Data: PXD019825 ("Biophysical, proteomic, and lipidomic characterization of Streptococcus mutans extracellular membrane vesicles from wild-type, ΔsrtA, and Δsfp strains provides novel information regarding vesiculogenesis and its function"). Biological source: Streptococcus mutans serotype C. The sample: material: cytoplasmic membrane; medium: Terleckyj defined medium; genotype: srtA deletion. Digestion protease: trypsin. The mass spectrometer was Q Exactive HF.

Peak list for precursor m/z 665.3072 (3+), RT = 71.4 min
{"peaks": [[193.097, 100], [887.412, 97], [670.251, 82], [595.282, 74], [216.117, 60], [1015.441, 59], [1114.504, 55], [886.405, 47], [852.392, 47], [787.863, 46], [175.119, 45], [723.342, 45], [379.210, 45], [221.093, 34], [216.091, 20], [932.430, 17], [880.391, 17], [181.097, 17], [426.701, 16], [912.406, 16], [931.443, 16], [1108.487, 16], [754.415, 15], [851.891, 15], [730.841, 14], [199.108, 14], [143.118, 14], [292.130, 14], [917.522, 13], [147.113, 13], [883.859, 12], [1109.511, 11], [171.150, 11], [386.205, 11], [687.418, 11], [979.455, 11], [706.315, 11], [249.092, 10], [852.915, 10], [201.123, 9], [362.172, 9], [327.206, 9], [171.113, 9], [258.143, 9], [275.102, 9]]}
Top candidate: not identified
Measured neutral mass: 1992.900 Da